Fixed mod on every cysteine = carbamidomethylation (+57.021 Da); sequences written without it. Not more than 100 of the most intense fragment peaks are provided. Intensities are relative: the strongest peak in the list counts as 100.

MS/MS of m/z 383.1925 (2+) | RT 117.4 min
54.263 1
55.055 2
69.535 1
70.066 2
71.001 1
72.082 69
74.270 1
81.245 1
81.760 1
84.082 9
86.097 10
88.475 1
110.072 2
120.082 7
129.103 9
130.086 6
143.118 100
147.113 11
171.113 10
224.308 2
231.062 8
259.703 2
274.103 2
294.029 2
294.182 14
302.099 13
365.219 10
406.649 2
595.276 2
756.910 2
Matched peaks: y(1) +K (147.113); y(2) +F (294.182); y(3) +A (365.219); y(5) +DD (595.276); b(2) +AV (171.113); y(1)-H2O (129.103); y(1)-NH3 (130.086); a(2) (143.118); int DD (231.062); int DDA (302.099); immonium V (72.082); immonium K-NH3 (84.082); immonium F (120.082)
Top hit: AVDDAFK
Confidence: probable
Monoisotopic mass: 764.3705 Da; Explained intensity: 88%; Bond coverage: 4 of 6; Organism: Helicobacter pylori; Neutral mass: 764.370 Da; Residues the ladder does not order: A1-V2

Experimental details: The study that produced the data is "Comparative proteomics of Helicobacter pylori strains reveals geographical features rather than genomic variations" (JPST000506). Experimental condition: organism: Helicobacter pylori. Digestion: trypsin.